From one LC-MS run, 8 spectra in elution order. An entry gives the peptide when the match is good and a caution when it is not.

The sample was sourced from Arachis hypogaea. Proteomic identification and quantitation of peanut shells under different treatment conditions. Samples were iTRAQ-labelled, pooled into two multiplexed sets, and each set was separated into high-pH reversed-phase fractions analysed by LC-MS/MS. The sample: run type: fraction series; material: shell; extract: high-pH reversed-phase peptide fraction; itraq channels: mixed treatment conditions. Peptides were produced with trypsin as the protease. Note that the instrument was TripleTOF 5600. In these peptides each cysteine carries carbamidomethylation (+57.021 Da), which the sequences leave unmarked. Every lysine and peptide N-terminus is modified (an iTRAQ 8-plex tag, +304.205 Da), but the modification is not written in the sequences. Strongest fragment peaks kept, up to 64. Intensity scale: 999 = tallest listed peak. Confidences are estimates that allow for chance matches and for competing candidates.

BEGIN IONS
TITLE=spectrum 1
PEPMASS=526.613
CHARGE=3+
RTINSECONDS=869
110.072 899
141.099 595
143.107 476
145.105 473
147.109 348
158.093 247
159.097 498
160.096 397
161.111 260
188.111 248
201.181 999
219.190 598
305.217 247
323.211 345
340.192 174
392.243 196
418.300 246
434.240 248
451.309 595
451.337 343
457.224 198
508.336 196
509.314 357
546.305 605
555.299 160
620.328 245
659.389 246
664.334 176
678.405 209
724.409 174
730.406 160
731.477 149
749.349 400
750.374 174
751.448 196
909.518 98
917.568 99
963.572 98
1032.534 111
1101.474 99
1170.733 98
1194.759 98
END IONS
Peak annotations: 546.305: y5, 659.389: y6 +L, 730.406: y7 +A, 620.328: b3 +EGE, 749.349: b4 +E, 1032.534: b7 +VAL, 158.093: y1-NH3
Top candidate: EGEEVALVQSGR
Reliability: 0.90
Mods: only the fixed ones
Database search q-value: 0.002
Order not shown by the fragments: E1-E3, V8-R12

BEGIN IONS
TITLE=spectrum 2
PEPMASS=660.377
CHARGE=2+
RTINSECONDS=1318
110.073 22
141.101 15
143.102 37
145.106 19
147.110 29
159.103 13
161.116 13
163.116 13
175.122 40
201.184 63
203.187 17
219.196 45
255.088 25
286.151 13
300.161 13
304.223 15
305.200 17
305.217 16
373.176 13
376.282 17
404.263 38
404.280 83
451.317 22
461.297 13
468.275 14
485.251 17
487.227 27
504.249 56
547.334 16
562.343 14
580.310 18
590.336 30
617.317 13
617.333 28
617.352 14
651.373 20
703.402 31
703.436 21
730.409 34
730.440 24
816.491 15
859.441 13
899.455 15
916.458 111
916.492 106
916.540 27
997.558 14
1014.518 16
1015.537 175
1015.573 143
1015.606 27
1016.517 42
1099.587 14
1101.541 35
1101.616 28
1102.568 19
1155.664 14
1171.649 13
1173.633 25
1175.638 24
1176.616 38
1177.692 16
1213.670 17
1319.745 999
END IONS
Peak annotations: 175.122: y1 +R, 504.249: y5, 617.333: y6 +I, 730.409: y7 +L, 859.441: y8 +E, 916.492: y9 +G, 404.280: b1 +V, 461.297: b2 +G, 590.336: b3 +E, 703.436: b4 +L, 286.151: y2-NH3, 373.176: y3-NH3, 487.227: y5-NH3, 300.161: y6-H2O^2, 899.455: y9-NH3, 376.282: a1, 562.343: a3, 651.373: parent-H2O^2, 1319.745: parent
Top candidate: VGELIGGSQR
Reliability: 0.99
Mods: only the fixed ones
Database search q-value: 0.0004
Order not shown by the fragments: G6-Q9

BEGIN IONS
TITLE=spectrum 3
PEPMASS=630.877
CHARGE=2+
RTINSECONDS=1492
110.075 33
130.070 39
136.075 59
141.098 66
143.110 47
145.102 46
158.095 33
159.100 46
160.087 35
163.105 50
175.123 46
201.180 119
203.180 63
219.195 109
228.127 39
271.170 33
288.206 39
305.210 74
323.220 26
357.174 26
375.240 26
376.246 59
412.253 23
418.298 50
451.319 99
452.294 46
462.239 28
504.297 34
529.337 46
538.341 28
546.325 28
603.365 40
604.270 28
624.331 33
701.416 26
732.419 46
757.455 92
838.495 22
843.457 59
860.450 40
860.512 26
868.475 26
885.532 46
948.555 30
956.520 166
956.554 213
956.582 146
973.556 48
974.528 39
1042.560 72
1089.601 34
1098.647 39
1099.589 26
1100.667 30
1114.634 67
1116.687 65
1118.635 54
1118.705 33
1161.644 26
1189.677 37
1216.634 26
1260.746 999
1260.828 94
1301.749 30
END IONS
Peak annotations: 288.206: y2 +LR, 529.337: y4 +QL, 757.455: y6 +VE, 885.532: y7 +Q, 376.246: b1 +A, 603.365: b3 +QV, 732.419: b4 +E, 973.556: b6 +QL, 158.095: y1-NH3, 868.475: y7-NH3, 843.457: b5-NH3, 956.520: b6-NH3, 1260.746: parent, 305.210: intact tag
Top candidate: AQVEQLLR
Reliability: 0.45
Other candidates: AQVEQLIR (0.45)

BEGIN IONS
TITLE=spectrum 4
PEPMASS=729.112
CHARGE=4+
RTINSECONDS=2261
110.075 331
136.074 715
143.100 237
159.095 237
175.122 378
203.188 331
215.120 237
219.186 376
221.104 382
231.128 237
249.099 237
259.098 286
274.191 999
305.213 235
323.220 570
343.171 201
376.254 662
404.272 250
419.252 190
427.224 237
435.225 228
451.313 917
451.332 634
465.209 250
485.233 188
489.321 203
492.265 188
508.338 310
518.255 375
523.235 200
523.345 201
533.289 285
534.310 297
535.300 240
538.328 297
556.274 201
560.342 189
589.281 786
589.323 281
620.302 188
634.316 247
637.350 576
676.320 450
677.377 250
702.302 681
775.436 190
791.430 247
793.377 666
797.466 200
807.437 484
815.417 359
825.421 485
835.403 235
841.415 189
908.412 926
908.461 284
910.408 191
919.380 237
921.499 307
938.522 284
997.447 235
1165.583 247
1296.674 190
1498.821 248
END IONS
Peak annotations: 175.122: y1 +R, 274.191: y2 +V, 518.255: y4 +ED, 793.377: y7 +GFA, 908.412: y8 +D, 376.254: b1 +A, 637.350: b3 +FN, 938.522: b6 +STL, 815.417: b12^2, 807.437: b5-H2O, 921.499: b6-NH3, 465.209: internal-PEHT, 136.074: imm(Y), 305.213: intact tag
Top candidate: AFNSTLPEHTINVNYDGFAEDVR
Reliability: 0.90
Mods: only the fixed ones
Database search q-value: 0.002
Order not shown by the fragments: F2-N3, S4-L6, P7-N12, V13-Y15, G17-A19, E20-D21

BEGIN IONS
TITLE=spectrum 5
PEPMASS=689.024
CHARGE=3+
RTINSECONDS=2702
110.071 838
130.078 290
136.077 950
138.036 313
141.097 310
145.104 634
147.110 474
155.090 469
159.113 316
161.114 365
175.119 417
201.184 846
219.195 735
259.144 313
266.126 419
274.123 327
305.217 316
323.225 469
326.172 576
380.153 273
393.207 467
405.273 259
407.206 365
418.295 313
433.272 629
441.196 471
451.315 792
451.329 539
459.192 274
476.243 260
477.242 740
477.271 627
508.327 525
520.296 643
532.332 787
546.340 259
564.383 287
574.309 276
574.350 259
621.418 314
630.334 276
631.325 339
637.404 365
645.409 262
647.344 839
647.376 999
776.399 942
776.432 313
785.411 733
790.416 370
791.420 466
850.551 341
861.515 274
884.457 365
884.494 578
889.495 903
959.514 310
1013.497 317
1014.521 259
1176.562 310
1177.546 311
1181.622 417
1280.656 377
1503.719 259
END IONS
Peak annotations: 175.119: y1 +R, 407.206: y3 +MT, 520.296: y4 +I, 785.411: y6 +HQ, 393.207: y6^2, 884.494: y7 +V, 1176.562: y9 +YE, 418.295: b1 +L, 532.332: b2 +N, 647.376: b3 +D, 776.399: b4 +E, 889.495: b5 +L, 1181.622: b7 +YE, 1280.656: b8 +V, 259.144: y2-NH3, 631.325: y5-NH3, 630.334: b3-NH3, 110.071: imm(H), 136.077: imm(Y)
Top candidate: LNDELYEVHQIMTR
Reliability: 0.99
Mods: only the fixed ones
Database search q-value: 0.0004
Order not shown by the fragments: Y6-E7, H9-Q10, M12-T13

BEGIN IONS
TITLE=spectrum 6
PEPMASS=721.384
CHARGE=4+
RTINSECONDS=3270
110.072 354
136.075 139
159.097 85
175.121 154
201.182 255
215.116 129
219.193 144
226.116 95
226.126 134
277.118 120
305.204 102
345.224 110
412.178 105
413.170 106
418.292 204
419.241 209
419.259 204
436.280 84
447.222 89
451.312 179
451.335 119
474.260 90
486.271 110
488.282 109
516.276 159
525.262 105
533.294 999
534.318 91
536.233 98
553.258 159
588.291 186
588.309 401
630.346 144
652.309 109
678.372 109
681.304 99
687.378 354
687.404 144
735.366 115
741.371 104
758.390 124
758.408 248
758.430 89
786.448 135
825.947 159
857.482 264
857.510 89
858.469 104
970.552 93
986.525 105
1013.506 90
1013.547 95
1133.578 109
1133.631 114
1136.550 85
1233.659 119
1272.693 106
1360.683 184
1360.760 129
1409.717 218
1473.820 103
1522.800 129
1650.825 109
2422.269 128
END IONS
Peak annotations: 175.121: y1 +R, 345.224: y3 +LG, 474.260: y4 +E, 588.309: y5 +N, 687.378: y6 +V, 786.448: y7 +V, 986.525: y9 +EA, 1133.578: y10 +F, 1473.820: y13 +IQV, 419.259: b1 +N, 533.294: b2 +N, 630.346: b3 +P, 758.408: b4 +Q, 857.482: b5 +V, 970.552: b6 +L, 1272.693: b9 +GMN, 1409.717: b10 +H, 1522.800: b11 +I, 825.947: b12^2 +Q, 1013.547: b15^2 +VFE, 215.116: y2-NH3, 516.276: b2-NH3, 741.371: b4-NH3, 226.116: internal-PQ, 277.118: internal-FE, 447.222: internal-VFEA, 110.072: imm(H)
Top candidate: NNPQVLGMNHIQVFEAVVNELGR
Reliability: 0.99
Mods: only the fixed ones
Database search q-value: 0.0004
Protein: Glycoside hydrolase family 5 domain-containing protein (Ahy_A02g005385, A0A445E6U9)
Species: Arachis hypogaea
Order not shown by the fragments: G7-N9, L21-G22

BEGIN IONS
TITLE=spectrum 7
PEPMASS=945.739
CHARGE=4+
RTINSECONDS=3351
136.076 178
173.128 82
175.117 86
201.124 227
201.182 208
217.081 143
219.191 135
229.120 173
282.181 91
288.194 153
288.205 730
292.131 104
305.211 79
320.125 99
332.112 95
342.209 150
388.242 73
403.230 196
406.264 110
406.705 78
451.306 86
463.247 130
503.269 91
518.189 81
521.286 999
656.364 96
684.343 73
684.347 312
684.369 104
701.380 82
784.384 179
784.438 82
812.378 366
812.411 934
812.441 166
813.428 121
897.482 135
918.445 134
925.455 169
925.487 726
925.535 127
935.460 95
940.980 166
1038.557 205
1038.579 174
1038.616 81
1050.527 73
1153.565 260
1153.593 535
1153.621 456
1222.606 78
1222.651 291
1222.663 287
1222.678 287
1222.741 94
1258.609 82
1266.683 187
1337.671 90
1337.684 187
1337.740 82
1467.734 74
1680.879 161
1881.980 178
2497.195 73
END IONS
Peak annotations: 175.117: y1 +R, 288.205: y2 +L, 403.230: y3 +D, 1222.663: y8, 406.264: b1 +T, 521.286: b2 +D, 684.347: b3 +Y, 812.411: b4 +Q, 925.487: b5 +L, 1038.579: b6 +I, 1153.593: b7 +D, 1266.683: b8 +I, 2497.195: y20-NH3, 503.269: b2-H2O, 1680.879: b25-NH3^2, 656.364: a3, 173.128: internal-IS-CO, 201.124: internal-IS, 217.081: internal-SE, 320.125: internal-DGF, 136.076: imm(Y), 305.211: intact tag
Top candidate: TDYQLIDISEDGFVSLLTENGNTKDDLR
Reliability: 0.90
Mods: only the fixed ones
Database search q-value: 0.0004
Order not shown by the fragments: S9-N20, G21-D25

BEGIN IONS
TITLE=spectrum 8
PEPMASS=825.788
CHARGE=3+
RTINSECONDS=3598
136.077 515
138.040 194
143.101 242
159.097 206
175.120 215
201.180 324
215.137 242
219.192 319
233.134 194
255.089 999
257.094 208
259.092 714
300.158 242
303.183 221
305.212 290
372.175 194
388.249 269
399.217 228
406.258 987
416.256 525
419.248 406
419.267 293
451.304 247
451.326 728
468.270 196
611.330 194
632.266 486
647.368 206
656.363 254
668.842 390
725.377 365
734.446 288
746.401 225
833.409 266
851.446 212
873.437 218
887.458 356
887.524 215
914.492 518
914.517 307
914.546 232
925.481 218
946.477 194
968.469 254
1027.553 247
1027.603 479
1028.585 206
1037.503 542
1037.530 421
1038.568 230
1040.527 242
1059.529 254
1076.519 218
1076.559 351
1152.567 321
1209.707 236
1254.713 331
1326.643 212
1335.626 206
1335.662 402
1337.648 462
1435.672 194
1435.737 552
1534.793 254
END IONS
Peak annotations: 175.120: y1 +R, 303.183: y3 +AG, 416.256: y4 +L, 914.517: y9, 1027.603: y10 +L, 1254.713: y12 +NL, 406.258: b1 +T, 851.446: b6, 1037.530: b8 +AD, 1335.662: b11 +LAN, 305.212: intact tag
Top candidate: TPGFSGADLANLLNEAAILAGR
Reliability: 0.90
Mods: only the fixed ones
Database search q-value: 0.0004
Protein: AAA+ ATPase domain-containing protein (Ahy_A03g010386, A0A445DM32)
Species: Arachis hypogaea
Order not shown by the fragments: P2-G6, A7-D8, L9-A10, N14-I18, A20-G21